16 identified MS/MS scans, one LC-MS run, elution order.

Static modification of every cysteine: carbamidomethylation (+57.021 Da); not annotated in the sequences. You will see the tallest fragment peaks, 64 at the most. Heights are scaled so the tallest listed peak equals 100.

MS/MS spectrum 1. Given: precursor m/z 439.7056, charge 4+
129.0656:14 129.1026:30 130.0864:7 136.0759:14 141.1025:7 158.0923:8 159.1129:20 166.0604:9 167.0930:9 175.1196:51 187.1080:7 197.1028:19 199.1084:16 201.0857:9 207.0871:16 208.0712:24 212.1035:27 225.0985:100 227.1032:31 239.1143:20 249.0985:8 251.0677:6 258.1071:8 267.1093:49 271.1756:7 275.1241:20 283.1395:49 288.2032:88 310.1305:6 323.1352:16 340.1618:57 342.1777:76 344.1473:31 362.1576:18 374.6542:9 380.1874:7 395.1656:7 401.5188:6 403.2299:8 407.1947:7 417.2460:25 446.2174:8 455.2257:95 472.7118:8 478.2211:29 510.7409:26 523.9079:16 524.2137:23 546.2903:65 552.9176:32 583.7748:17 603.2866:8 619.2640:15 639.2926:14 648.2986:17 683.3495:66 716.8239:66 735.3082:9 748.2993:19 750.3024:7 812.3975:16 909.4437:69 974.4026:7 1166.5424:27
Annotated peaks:
129.07 → GA internal
158.09 → y1-NH3
159.11 → a2
175.12 → y1
187.11 → b2
197.10 → SH-CO internal
199.11 → EP-CO internal
201.09 → AE internal
207.09 → SH-H2O internal
225.10 → SH internal
227.10 → EP internal
239.11 → HE-CO internal
249.10 → HE-H2O internal
258.11 → EGA internal
267.11 → HE internal
271.18 → y2-NH3
275.12 → HH internal
288.20 → y2
342.18 → y5^2+
344.15 → SHH-H2O internal
362.16 → SHH internal
395.17 → HEGA internal
417.25 → y3
446.22 → y7-H2O^2+
455.23 → y7^2+
472.71 → b9^2+
478.22 → y12^3+
510.74 → y8-H2O^2+
523.91 → y13^3+
546.29 → y4
552.92 → y14^3+
583.77 → y10^2+
639.29 → y11-H2O^2+
648.30 → y11^2+
683.35 → y5
716.82 → y12^2+
812.40 → y6
909.44 → y7
1166.54 → y10
Rank 1: VSHHEGAEPEHEELR (confident, 99%)
Modified residues: none
Calculated mass: 1754.7972 Da

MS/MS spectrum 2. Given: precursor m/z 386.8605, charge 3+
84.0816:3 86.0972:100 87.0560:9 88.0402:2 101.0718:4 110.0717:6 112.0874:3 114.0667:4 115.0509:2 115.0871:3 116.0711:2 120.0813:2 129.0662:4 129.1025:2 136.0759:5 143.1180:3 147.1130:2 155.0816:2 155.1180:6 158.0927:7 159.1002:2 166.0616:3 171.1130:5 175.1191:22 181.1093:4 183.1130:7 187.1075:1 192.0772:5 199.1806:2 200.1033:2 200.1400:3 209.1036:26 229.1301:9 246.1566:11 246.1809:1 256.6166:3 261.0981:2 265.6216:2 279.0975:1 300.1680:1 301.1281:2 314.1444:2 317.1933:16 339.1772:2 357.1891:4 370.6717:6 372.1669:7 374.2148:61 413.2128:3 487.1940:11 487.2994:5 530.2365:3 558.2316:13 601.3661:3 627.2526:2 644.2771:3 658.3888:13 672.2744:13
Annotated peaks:
86.10 → Imm-L/I
87.06 → Imm-N
88.04 → Imm-D
101.07 → GA-CO internal
110.07 → Imm-H
112.09 → Imm-R-NH3
129.07 → GA internal
136.08 → Imm-Y
143.12 → IG-CO internal
158.09 → y1-NH3
159.10 → y3^2+
171.11 → IG internal
175.12 → y1
181.11 → a2
200.10 → GAA internal
209.10 → b2
229.13 → y2-NH3
246.16 → y2
279.10 → YD internal
300.17 → y3-NH3
301.13 → HY internal
317.19 → y3
357.19 → y4-NH3
372.17 → b3
374.21 → y4
487.19 → b4
487.30 → y5
530.24 → a5
558.23 → b5
644.28 → a6
672.27 → b6
Rank 1: AHYDANIGAAR (confident, 99%)
Modified residues: none
Calculated mass: 1157.5578 Da

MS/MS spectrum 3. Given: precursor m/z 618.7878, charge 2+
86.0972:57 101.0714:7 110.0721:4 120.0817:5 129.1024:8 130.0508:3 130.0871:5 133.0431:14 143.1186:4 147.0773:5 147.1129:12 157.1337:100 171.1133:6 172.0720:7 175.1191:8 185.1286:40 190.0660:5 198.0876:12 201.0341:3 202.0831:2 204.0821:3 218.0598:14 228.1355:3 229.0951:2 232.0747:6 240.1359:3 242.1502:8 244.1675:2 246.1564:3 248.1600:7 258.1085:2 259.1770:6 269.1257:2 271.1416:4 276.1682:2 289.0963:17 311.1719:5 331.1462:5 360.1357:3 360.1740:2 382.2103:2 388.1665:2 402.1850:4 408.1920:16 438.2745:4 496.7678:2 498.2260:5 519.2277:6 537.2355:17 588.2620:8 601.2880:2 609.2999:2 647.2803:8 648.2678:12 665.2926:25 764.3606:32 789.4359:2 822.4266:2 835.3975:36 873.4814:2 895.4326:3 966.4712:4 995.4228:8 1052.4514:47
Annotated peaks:
86.10 → Imm-L/I
101.07 → Imm-Q
129.10 → y1-H2O
130.09 → y1-NH3
133.04 → Imm-C(cam)
143.12 → LG-CO internal
147.11 → y1
157.13 → a2
171.11 → LG internal
185.13 → b2
190.07 → GC-CO internal
204.08 → CA-CO internal
218.06 → GC internal
228.14 → VQ internal
232.07 → CA internal
242.15 → b3
248.16 → y2
258.11 → QE internal
289.10 → GCA internal
331.15 → LGC internal
388.17 → GCAV internal
402.19 → b4
408.19 → y3
519.23 → y4-H2O
537.24 → y4
647.28 → y5-H2O
648.27 → y5-NH3
665.29 → y5
764.36 → y6
835.40 → y7
995.42 → y8
1052.45 → y9
Rank 1: ALGCAVQECTK (confident, 99%)
Modified residues: only the fixed ones
Calculated mass: 1235.5638 Da

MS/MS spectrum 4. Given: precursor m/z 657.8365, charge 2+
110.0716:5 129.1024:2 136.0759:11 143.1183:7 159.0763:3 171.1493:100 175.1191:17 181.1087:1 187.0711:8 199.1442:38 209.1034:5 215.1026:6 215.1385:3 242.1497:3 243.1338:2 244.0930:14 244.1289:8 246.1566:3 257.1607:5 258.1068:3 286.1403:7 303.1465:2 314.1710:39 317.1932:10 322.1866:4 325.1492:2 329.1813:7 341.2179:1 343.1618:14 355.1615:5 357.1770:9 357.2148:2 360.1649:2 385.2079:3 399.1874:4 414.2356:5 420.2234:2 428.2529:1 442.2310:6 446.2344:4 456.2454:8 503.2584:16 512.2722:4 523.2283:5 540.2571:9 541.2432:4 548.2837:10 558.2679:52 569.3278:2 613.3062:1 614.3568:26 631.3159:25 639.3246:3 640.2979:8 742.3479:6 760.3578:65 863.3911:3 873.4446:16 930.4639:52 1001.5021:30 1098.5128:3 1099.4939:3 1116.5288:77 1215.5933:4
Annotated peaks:
159.08 → DA-CO internal
171.15 → a2
175.12 → y1
187.07 → DA internal
199.14 → b2
215.10 → VD internal
215.14 → IE-CO internal
242.15 → AGI internal
243.13 → IE internal
244.09 → DAG internal
246.16 → y2
258.11 → EQ internal
286.14 → VDA internal
314.17 → b3
317.19 → y3
343.16 → VDAG internal
357.18 → DAGI internal
357.21 → a4
385.21 → b4
414.24 → a5
442.23 → b5
446.23 → y4
503.26 → y5
613.31 → y6-H2O
631.32 → y6
742.35 → y7-H2O
760.36 → y7
873.44 → y8
930.46 → y9
1001.50 → y10
1098.51 → y11-H2O
1099.49 → y11-NH3
1116.53 → y11
1215.59 → y12
Rank 1: VVDAGIEQGEAAR (confident, 99%)
Modified residues: none
Calculated mass: 1313.6575 Da

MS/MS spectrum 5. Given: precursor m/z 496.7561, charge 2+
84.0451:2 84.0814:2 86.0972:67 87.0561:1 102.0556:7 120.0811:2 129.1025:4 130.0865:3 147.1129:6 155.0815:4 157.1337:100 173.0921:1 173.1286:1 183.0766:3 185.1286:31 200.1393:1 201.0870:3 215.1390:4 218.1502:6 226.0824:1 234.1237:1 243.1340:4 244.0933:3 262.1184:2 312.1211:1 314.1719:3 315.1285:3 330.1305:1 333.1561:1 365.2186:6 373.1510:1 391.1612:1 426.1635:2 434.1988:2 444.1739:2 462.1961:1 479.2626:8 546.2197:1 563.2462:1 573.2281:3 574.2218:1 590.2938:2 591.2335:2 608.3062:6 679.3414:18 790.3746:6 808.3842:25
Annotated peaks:
84.05 → Imm-E-H2O
84.08 → Imm-K-NH3
86.10 → Imm-L/I
87.06 → Imm-N
102.06 → Imm-E
120.08 → Imm-F
129.10 → y1-H2O
130.09 → y1-NH3
147.11 → y1
157.13 → a2
173.09 → EA-CO internal
183.08 → EA-H2O internal
185.13 → b2
200.14 → y2-H2O
201.09 → EA internal
215.14 → LE-CO internal
218.15 → y2
226.08 → EN-H2O internal
234.12 → NF-CO internal
243.13 → LE internal
244.09 → EN internal
262.12 → NF internal
312.12 → EAE-H2O internal
314.17 → b3
315.13 → AEN internal
330.13 → EAE internal
333.16 → NFA internal
365.22 → y3
373.15 → ENF-H2O internal
391.16 → ENF internal
444.17 → EAEN internal
462.20 → AENF internal
479.26 → y4
590.29 → y5-H2O
608.31 → y5
679.34 → y6
790.37 → y7-H2O
808.38 → y7
Rank 1: ALEAENFAK (confident, 99%)
Modified residues: none
Calculated mass: 991.4975 Da

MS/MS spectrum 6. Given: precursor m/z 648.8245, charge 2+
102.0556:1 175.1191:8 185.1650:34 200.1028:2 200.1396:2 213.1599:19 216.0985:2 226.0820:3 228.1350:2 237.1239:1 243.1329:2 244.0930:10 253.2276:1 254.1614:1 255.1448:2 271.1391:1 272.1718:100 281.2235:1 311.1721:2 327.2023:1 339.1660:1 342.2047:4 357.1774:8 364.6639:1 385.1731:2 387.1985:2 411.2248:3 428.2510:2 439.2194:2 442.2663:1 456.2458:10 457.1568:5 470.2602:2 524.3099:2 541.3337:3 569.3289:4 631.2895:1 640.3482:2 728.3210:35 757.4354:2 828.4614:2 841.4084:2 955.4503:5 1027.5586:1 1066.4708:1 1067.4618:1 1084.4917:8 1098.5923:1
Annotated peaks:
102.06 → Imm-E
175.12 → y1
185.17 → a2
200.14 → NI-CO internal
213.16 → b2
216.10 → EN-CO internal
226.08 → EN-H2O internal
228.14 → NI internal
243.13 → IE internal
244.09 → EN internal
254.16 → y2-H2O
255.14 → y2-NH3
272.17 → y2
339.17 → IEN-H2O internal
342.20 → b3
357.18 → IEN internal
364.66 → y6^2+
387.20 → y3
428.25 → a4
439.22 → b4-NH3
456.25 → b4
457.16 → PEDD internal
470.26 → IENI internal
541.33 → a5
569.33 → b5
728.32 → y6
841.41 → y7
955.45 → y8
1066.47 → y9-H2O
1067.46 → y9-NH3
1084.49 → y9
Rank 1: VIENIPEDDPR (confident, 99%)
Modified residues: none
Calculated mass: 1295.6357 Da

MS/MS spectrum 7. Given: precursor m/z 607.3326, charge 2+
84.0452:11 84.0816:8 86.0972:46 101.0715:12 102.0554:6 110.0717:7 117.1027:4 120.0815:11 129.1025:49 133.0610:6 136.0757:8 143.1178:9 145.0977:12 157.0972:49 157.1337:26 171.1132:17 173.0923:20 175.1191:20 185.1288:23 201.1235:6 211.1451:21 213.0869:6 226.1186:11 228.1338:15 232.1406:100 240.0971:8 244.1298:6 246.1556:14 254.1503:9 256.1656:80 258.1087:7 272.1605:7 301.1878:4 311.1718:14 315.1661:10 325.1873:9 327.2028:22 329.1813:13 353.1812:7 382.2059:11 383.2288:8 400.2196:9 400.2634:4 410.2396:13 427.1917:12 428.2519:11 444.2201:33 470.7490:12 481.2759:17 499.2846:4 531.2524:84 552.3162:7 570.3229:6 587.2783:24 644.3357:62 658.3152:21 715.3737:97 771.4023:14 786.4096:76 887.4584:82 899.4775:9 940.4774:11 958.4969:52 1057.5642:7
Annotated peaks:
86.10 → Imm-L/I
129.10 → a2
143.12 → VA-CO internal
145.10 → AT-CO internal
157.10 → b2
157.13 → AI-CO internal
171.11 → VA internal
173.09 → AT internal
175.12 → y1
185.13 → AI internal
201.12 → IS internal
213.09 → PD internal
226.12 → ATA-H2O internal
232.14 → y2
244.13 → ATA internal
254.15 → VAT-H2O internal
256.17 → b3
272.16 → VAT internal
315.17 → ATAA internal
327.20 → b4
410.24 → b5-H2O
427.19 → y4-NH3
428.25 → b5
444.22 → y4
470.75 → y10-H2O^2+
481.28 → b6-H2O
499.28 → b6
531.25 → y5
552.32 → b7-H2O
570.32 → b7
644.34 → y6
715.37 → y7
786.41 → y8
887.46 → y9
940.48 → y10-H2O
958.50 → y10
1057.56 → y11
Rank 1: GVVATAAISPDGR (confident, 99%)
Modified residues: none
Calculated mass: 1212.6463 Da

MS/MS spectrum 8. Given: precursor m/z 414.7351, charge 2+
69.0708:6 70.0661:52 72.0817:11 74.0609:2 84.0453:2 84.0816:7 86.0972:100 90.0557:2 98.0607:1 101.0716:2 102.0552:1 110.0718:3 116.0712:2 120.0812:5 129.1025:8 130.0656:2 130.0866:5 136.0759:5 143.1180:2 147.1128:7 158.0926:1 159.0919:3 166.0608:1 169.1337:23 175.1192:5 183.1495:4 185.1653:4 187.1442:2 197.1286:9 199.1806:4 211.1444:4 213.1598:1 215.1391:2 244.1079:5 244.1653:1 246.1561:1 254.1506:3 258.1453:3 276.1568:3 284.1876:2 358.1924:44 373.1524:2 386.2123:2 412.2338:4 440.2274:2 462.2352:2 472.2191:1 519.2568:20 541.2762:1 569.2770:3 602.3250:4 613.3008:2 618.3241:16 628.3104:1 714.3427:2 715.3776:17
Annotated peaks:
70.07 → Imm-P
72.08 → Imm-V
84.05 → Imm-E-H2O
84.08 → Imm-K-NH3
86.10 → Imm-L/I
102.06 → Imm-E
129.10 → y1-H2O
130.09 → y1-NH3
147.11 → y1
159.09 → Imm-W
169.13 → PV-CO internal
183.15 → a2
197.13 → PV internal
211.14 → b2
244.11 → GW internal
254.15 → PVG internal
258.15 → y2-H2O
276.16 → y2
358.19 → y6^2+
373.15 → GWE internal
440.23 → PVGW internal
462.24 → y3
472.22 → VGWE internal
519.26 → y4
618.32 → y5
715.38 → y6
Rank 1: IPVGWEK (confident, 99%)
Modified residues: none
Calculated mass: 827.4541 Da

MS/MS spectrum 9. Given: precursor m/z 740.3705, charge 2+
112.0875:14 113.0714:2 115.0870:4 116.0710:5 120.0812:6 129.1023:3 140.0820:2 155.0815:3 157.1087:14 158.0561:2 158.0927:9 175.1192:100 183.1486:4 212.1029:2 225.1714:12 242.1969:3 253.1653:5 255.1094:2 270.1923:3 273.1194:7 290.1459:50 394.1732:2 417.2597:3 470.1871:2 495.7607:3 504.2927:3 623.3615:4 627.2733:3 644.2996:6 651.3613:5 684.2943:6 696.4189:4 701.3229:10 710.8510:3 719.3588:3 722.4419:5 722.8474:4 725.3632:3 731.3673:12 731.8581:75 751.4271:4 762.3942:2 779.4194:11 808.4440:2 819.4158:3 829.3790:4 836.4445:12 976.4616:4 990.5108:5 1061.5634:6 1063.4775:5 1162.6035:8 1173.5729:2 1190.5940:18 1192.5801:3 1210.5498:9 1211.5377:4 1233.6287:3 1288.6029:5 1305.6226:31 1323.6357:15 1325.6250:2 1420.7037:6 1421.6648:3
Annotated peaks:
112.09 → Imm-R-NH3
120.08 → Imm-F
155.08 → GP internal
157.11 → y1-H2O
158.09 → y1-NH3
175.12 → y1
212.10 → GPG internal
242.20 → a2
253.17 → b2-NH3
270.19 → b2
273.12 → y2-NH3
290.15 → y2
417.26 → b3
470.19 → PGAED internal
495.76 → b9^2+
504.29 → b4
627.27 → y6-NH3
644.30 → y6
651.36 → b5
684.29 → y7-NH3
701.32 → y7
731.37 → precursor-H2O^2+
731.86 → precursor-NH3^2+
751.43 → a6
762.39 → b6-NH3
779.42 → b6
808.44 → a7
819.42 → b7-NH3
829.38 → y8
836.44 → b7
990.51 → b9
1063.48 → y10
1162.60 → a11
1173.57 → b11-NH3
1190.59 → b11
1210.55 → y11
1288.60 → b12-NH3
1305.62 → b12
1323.64 → y12
Rank 1: RLFSFQGPGAEDR (confident, 99%)
Modified residues: none
Calculated mass: 1478.7266 Da

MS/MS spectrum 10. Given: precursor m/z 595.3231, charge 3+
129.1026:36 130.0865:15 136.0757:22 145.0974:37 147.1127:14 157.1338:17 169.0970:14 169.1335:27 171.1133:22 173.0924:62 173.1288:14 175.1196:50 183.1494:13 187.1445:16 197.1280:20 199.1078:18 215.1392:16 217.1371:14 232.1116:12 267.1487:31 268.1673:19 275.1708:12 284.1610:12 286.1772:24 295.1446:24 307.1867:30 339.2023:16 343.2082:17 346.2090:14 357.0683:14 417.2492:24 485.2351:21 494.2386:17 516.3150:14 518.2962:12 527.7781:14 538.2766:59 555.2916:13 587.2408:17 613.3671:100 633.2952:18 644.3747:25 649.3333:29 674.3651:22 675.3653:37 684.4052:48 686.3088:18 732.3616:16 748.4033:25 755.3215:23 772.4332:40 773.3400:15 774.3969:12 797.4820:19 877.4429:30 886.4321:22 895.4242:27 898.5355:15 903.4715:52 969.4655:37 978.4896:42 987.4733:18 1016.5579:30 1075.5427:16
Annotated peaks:
129.10 → y1-H2O
130.09 → y1-NH3
147.11 → y1
268.17 → APV internal
275.17 → y2
286.18 → TLA internal
307.19 → y6^2+
339.20 → APVA internal
346.21 → y3
417.25 → y4
485.24 → b9-H2O^2+
494.24 → b9^2+
516.32 → y5
587.24 → b5
613.37 → y6
675.37 → b13-H2O^2+
684.41 → y7
686.31 → b6
755.32 → b7-H2O
773.34 → b7
797.48 → y8
886.43 → b8
898.54 → y9
969.47 → b9-H2O
987.47 → b9
Rank 1: ERDGEVSLTLAPVAAQK (confident, 99%)
Modified residues: none
Calculated mass: 1782.9476 Da
Another precursor seems to contribute: IPTEVMLTER, 2+, precursor 594.82. Ions: y1 175.12, y4 518.30, y5 649.33, y6 748.40, y7 877.44, y8 978.49, y9 1075.54

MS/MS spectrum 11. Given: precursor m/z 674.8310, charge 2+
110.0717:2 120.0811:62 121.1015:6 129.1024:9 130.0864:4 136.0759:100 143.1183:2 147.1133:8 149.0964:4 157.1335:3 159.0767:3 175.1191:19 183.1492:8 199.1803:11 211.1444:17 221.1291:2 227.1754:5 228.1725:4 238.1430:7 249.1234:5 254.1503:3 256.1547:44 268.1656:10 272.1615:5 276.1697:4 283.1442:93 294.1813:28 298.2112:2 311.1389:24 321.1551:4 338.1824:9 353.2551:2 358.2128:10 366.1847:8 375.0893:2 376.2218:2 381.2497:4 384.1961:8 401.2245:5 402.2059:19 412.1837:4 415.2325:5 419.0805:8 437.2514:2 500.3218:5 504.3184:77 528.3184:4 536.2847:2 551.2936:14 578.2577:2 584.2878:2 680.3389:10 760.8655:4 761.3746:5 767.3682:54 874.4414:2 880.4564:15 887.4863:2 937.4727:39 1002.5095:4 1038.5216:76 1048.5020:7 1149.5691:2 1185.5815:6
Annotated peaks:
120.08 → Imm-F
136.08 → Imm-Y
159.08 → TG internal
175.12 → y1
221.13 → FT-CO internal
249.12 → FT internal
254.15 → TGL-H2O internal
272.16 → TGL internal
283.14 → a2
311.14 → b2
321.16 → y2-NH3
338.18 → y2
384.20 → a3
412.18 → b3
437.25 → y3
551.29 → y4
584.29 → y10-H2O^2+
680.34 → y5
767.37 → y6
880.46 → y7
937.47 → y8
1038.52 → y9
1185.58 → y10
Rank 1: YFTGLSENVYR (confident, 99%)
Modified residues: none
Calculated mass: 1347.6459 Da

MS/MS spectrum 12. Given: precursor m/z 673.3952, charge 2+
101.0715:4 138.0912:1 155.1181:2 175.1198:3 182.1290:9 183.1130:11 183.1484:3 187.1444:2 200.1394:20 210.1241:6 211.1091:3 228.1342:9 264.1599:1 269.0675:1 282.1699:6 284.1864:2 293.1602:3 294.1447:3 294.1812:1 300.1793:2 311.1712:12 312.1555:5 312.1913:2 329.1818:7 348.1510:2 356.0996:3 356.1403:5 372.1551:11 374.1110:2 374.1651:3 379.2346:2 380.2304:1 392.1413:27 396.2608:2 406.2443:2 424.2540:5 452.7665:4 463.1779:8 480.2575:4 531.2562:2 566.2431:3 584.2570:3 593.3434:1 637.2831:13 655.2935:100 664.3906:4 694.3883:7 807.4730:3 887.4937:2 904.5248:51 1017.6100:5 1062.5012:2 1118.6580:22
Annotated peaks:
101.07 → a1
175.12 → y1
200.14 → a2
210.12 → b2-H2O
211.11 → b2-NH3
228.13 → b2
294.18 → TLP-H2O internal
311.17 → b3-H2O
312.16 → b3-NH3
312.19 → TLP internal
329.18 → b3
424.25 → b4-H2O
452.77 → y8^2+
480.26 → y4
593.34 → y5
664.39 → precursor-H2O^2+
694.39 → y6
807.47 → y7
887.49 → y8-NH3
904.52 → y8
1017.61 → y9
1118.66 → y10
Rank 1: QVTLPLTISFAR (confident, 99%)
Modified residues: none
Calculated mass: 1344.7765 Da

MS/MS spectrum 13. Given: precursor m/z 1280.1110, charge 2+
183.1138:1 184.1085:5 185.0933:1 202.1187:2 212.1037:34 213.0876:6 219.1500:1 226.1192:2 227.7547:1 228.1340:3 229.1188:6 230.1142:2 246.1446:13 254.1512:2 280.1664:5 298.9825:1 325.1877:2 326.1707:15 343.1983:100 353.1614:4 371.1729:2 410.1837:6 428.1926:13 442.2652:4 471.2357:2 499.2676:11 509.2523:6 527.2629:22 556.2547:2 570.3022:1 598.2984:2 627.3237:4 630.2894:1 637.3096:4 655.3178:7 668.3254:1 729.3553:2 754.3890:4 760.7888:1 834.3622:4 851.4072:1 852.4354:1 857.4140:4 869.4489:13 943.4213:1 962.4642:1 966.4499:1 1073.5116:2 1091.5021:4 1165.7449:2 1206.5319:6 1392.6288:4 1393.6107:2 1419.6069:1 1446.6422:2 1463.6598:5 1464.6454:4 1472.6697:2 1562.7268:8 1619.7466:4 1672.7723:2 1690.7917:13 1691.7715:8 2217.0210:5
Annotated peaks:
183.11 → b2-H2O
184.11 → PN-CO internal
185.09 → PS internal
212.10 → PN internal
226.12 → GAP internal
228.13 → y2-H2O
229.12 → y2-NH3
246.14 → y2
254.15 → b3-H2O
325.19 → y3-H2O
326.17 → y3-NH3
343.20 → y3
353.16 → PSW-H2O internal
371.17 → PSW internal
428.19 → PSWG internal
442.27 → y4
527.26 → PSWGV internal
754.39 → y7-H2O
834.36 → b8
852.44 → y8-NH3
869.45 → y8
962.46 → b9
1073.51 → b10-H2O
1091.50 → b10
1206.53 → b11
1392.63 → b12
1446.64 → b13-NH3
1463.66 → b13
1562.73 → b14
1619.75 → b15
1672.77 → b16-H2O
1690.79 → b16
2217.02 → b21
Rank 1: ISATDTNMKEDWAVGAPSWGVPNL (confident, 99%)
Modified residues: none
Calculated mass: 2558.2111 Da

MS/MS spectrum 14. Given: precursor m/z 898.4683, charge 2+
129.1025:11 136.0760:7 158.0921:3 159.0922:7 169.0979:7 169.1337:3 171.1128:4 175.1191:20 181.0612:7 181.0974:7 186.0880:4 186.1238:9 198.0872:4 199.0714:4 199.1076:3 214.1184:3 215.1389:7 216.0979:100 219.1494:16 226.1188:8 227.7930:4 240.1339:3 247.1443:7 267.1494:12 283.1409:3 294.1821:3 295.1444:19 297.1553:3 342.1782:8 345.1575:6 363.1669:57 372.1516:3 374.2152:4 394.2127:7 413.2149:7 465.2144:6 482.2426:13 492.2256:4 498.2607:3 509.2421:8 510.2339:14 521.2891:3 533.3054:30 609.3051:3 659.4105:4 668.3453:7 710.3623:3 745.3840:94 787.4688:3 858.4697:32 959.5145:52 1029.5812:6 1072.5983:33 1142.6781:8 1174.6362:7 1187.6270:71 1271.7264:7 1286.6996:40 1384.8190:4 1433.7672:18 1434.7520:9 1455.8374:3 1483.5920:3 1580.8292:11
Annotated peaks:
158.09 → y1-NH3
175.12 → y1
198.09 → b2-H2O
199.07 → b2-NH3
215.14 → LT internal
216.10 → b2
219.15 → FV-CO internal
247.14 → FV internal
267.15 → FF-CO internal
295.14 → FF internal
345.16 → b3-H2O
363.17 → b3
394.21 → FFV internal
482.24 → a4
492.23 → b4-H2O
509.24 → FFVD internal
510.23 → b4
533.31 → y5
609.31 → b5
745.38 → y7
858.47 → y8
959.51 → y9
1072.60 → y10
1187.63 → y11
1286.70 → y12
1433.77 → y13
1580.83 → y14
Rank 1: SQFFVDLTLPDSASIR (confident, 99%)
Modified residues: none
Calculated mass: 1794.9152 Da
Another precursor seems to contribute: NVQALEIELQSQLALK, 2+, precursor 899.01. Ions: b2 214.12, b3 342.18, b4 413.21, y6 659.41, y7 787.47, y10 1142.68, y11 1271.73, y13 1455.84

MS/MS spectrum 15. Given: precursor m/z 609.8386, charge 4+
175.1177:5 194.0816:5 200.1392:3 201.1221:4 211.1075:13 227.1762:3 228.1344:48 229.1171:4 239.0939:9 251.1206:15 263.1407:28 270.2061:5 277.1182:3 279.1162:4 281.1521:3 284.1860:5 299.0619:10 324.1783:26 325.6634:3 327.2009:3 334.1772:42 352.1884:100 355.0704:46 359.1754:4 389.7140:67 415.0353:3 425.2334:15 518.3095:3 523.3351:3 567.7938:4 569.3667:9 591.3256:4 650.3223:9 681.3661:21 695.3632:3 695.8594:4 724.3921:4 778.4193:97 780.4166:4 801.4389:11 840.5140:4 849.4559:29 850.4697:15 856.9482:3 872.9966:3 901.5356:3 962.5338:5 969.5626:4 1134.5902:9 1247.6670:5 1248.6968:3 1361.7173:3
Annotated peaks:
200.14 → a2
201.12 → ID-CO internal
211.11 → b2-NH3
227.18 → LL internal
228.13 → b2
229.12 → ID internal
251.12 → MF-CO internal
277.12 → FE internal
279.12 → MF internal
359.18 → b3
389.71 → y7^2+
425.23 → y8^2+
518.31 → y5
681.37 → y6
778.42 → y7
849.46 → y8
901.54 → y17^2+
962.53 → y9
1361.72 → b12
Rank 1: VQMFETGIKVIDLLAPYTRGGK (fairly confident, 90%)
Modified residues: none
Calculated mass: 2435.3247 Da

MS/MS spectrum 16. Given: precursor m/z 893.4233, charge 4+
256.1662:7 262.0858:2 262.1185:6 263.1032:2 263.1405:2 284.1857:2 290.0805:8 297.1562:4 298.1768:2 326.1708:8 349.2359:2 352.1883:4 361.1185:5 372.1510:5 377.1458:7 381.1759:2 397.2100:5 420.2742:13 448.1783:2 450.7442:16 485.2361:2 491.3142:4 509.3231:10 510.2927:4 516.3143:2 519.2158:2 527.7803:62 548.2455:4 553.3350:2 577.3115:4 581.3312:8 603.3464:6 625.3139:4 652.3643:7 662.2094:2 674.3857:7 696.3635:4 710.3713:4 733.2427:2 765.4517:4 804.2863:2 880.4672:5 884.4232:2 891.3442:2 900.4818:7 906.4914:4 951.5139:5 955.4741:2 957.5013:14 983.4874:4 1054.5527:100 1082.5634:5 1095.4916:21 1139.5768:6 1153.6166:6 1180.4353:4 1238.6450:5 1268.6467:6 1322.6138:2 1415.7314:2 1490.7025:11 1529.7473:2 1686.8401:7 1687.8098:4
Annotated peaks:
256.17 → b3
262.09 → CE-CO internal
262.12 → NF internal
263.10 → FD internal
290.08 → CE internal
326.17 → PEV internal
361.12 → CEA internal
372.15 → DAAN internal
377.15 → NFD internal
381.18 → PGPE internal
397.21 → APEV internal
450.74 → y8^2+
510.29 → PEVAL internal
516.31 → y4
527.78 → y10^2+
553.34 → a6
577.31 → y11^2+
581.33 → b6
603.35 → y5
652.36 → b7
674.39 → y6
765.45 → b8
880.47 → b9
900.48 → y8
951.51 → b10
957.50 → y9
1054.55 → y10
1082.56 → b11
1139.58 → b12
1153.62 → y11
1238.65 → b13
1268.65 → y12
1415.73 → y13
1529.75 → y14
Rank 1: ALAPEVALDAMGVCEAEGDAANFDVPGPEASVLER (confident, 99%)
Modified residues: only the fixed ones
Calculated mass: 3569.6654 Da

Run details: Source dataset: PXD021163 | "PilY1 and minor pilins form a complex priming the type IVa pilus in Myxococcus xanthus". Sample source (organism): Myxococcus xanthus DK 1622. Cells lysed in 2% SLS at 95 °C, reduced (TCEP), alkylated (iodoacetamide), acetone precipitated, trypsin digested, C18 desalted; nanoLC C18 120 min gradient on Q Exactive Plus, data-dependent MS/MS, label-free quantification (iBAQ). Experimental condition: strain: DK1622 derivative. The digest was prepared with trypsin.